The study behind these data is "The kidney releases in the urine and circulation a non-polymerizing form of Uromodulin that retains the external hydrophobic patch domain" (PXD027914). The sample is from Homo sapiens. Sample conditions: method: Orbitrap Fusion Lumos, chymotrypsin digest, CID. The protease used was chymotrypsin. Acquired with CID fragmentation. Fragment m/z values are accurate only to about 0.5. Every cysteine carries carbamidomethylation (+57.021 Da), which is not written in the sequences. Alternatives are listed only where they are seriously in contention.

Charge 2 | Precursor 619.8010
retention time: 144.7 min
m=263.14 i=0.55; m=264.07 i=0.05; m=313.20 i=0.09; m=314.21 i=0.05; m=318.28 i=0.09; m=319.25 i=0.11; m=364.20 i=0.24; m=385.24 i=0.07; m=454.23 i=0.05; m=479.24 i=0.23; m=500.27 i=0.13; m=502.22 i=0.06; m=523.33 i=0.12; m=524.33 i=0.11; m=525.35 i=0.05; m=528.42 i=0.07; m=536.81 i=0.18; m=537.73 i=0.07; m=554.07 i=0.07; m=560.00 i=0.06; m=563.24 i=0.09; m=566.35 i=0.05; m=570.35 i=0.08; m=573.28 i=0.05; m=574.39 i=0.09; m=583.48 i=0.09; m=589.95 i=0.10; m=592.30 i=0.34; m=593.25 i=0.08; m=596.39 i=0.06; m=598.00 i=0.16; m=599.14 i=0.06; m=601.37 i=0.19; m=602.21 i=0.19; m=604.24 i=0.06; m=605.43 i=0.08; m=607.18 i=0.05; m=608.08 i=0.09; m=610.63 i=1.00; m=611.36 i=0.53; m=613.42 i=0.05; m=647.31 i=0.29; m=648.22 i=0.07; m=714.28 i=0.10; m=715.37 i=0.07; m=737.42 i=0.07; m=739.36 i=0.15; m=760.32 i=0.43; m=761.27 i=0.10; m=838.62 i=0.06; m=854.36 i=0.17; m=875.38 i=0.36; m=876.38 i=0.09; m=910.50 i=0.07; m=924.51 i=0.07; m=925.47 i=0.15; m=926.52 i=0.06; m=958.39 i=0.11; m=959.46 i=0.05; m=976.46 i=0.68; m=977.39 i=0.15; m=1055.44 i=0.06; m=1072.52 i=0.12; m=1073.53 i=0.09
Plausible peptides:
1. VGEVDFLDTPF [99%]
Modifications: none; Monoisotopic mass: 1237.5867 Da; Matched intensity: 57%; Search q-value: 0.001; Source protein: Electrogenic sodium bicarbonate cotransporter 1 (SLC4A4, Q9Y6R1); Location: 289-299; Precursor neutral mass: 1237.587 Da
Peak assignments:
* 263.14 = y2+
* 364.20 = y3+
* 479.24 = y4+
* 592.30 = y5+
* 739.36 = y6+
* 854.36 = y7+
* 385.24 = b4+
* 500.27 = b5+
* 647.31 = b6+
* 760.32 = b7+
* 875.38 = b8+
* 976.46 = b9+
* 1073.53 = b10+
* 958.39 = b9-H2O+
* 1055.44 = b10-H2O+
* 610.63 = precursor-H2O++
* 593.25 = y5+ isotope
* 648.22 = b6+ isotope
* 761.27 = b7+ isotope
* 876.38 = b8+ isotope
* 977.39 = b9+ isotope